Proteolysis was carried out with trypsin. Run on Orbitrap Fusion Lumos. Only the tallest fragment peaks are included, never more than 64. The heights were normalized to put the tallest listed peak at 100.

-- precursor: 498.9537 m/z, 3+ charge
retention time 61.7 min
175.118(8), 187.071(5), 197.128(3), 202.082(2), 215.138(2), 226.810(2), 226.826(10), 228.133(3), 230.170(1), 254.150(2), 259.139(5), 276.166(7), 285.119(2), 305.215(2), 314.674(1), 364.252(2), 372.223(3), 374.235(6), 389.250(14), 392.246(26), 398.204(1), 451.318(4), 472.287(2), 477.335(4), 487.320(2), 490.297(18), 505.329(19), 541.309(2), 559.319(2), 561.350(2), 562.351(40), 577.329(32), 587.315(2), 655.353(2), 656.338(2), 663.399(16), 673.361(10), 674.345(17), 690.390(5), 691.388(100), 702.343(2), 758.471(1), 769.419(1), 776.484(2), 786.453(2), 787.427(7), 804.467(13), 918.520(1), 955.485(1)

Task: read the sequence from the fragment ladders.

The precursor, m/z 498.9537 with charge state 3+, has neutral mass 1493.839 Da.

From a start of water plus a proton (19.018), the y ions read from the C-terminal end:
y1 175.118: +156.100 = R
y2 276.166: +101.048 = T
y3 389.250: +113.084 = L/I
y4 490.297: +101.047 = T
y5 577.329: +87.032 = S
From the last y ion to the intact peptide (MH+): 917.52 = residues not identified by this step

b-ion series, N-terminus onward, starting at 1.007 (a proton):
b1 392.246: +391.239 = S with the terminal +304.21
b2 505.329: +113.083 = L/I
b3 562.351: +57.022 = G
b4 691.388: +129.037 = E
b6 918.520: +227.132 = maybe A + R, or L/I + N, or Q + V; order not shown

Combined: (+304.21)-SLGE{227.132}STLTR. These steps give only the mass of each gap. Mass does not tell L from I, so L stands for either.

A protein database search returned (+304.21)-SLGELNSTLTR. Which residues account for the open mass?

227.132 Da is LN, whose residues add up to 227.127.
Total: 1493.837 Da calculated, 1493.839 Da from the precursor.

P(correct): 99%
Matched peaks: y(1) (175.118); GE internal (187.071); TL-H2O internal (197.128); NS internal (202.082); TL internal (215.138); LN internal (228.133); y(2)-NH3 (259.139); y(2) (276.166); intact tag (305.215); a(1) (364.252); y(3)-NH3 (372.223); y(3) (389.250); b(1) (392.246); y(4)-H2O (472.287); a(2) (477.335); b(2)-H2O (487.320); y(4) (490.297); b(2) (505.329); y(5)-H2O (559.319); b(3) (562.351); y(5) (577.329); a(4) (663.399); y(6)-H2O (673.361); y(6)-NH3 (674.345); b(4) (691.388); y(7)-NH3 (787.427); b(6) (918.520)